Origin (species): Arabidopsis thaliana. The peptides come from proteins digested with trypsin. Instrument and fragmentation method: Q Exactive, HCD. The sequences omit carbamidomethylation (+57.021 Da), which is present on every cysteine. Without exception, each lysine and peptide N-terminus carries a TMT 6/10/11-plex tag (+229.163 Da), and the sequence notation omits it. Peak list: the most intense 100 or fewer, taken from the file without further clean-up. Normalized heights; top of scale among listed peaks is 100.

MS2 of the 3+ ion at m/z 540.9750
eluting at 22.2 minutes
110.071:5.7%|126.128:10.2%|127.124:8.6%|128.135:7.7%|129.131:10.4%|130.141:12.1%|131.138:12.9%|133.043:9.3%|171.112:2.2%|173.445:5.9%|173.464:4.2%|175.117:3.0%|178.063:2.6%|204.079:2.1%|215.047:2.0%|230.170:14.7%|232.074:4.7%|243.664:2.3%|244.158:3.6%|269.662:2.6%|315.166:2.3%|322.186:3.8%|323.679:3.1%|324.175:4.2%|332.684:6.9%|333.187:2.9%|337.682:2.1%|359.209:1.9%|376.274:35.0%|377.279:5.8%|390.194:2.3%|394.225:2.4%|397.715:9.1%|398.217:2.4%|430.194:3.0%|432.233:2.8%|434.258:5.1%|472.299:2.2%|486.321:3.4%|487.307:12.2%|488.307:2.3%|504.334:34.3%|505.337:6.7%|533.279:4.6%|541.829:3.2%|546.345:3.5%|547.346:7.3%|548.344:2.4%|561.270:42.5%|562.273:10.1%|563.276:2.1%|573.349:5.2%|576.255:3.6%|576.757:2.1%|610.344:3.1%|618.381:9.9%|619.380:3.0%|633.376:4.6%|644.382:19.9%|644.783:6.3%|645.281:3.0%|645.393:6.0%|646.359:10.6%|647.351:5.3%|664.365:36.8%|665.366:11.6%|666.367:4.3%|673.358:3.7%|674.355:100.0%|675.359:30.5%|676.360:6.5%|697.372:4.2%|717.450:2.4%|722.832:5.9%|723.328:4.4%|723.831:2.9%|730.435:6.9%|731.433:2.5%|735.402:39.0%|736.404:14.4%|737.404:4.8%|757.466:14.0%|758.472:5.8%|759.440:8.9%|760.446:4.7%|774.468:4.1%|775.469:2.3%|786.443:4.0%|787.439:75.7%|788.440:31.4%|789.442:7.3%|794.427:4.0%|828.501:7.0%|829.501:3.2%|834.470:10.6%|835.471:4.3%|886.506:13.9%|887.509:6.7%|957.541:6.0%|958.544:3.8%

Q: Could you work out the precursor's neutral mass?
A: It is 1619.903 Da, since (m/z − 1.00728) × 3 gives that value.

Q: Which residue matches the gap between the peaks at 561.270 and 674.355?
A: Delta = 113.085; match: leucine or isoleucine (L/I) (residue mass 113.084).

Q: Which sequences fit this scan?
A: DSELIVACQK
Confidence: 0.90

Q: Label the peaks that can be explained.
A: 126.128 is reporter ion; 127.124 is reporter ion; 128.135 is reporter ion; 129.131 is reporter ion; 130.141 is reporter ion; 131.138 is reporter ion; 133.043 is C(cam) immonium; 171.112 is int(VA); 204.079 is int(AC-28); 230.170 is intact tag; 232.074 is int(AC); 244.158 is y2-17^2+; 324.175 is y3-17^2+; 332.684 is y3^2+; 333.187 is y3^2+ isotope; 376.274 is y1; 377.279 is y1 isotope; 432.233 is b2; 486.321 is y2-18; 487.307 is y2-17; 488.307 is y2-17 isotope; 504.334 is y2; 505.337 is y2 isotope; 533.279 is a3; 561.270 is b3; 562.273 is b3 isotope; 563.276 is b3 2nd isotope; 646.359 is a4; 664.365 is y3; 665.366 is y3 isotope; 666.367 is y3 2nd isotope; 674.355 is b4; 675.359 is b4 isotope; 676.360 is b4 2nd isotope; 735.402 is y4; 736.404 is y4 isotope; 737.404 is y4 2nd isotope; 759.440 is a5; 760.446 is a5 isotope; 787.439 is b5; 788.440 is b5 isotope; 789.442 is b5 2nd isotope; 834.470 is y5; 835.471 is y5 isotope; 886.506 is b6; 887.509 is b6 isotope; 957.541 is b7; 958.544 is b7 isotope
Probable second peptide in the scan: FGLAVGVHNEEGRDEFR, 4+, precursor 541.03. Ions: 175.117 is y1; 322.186 is y2; 434.258 is b2; 547.346 is b3; 618.381 is b4; 717.450 is b5; 774.468 is b6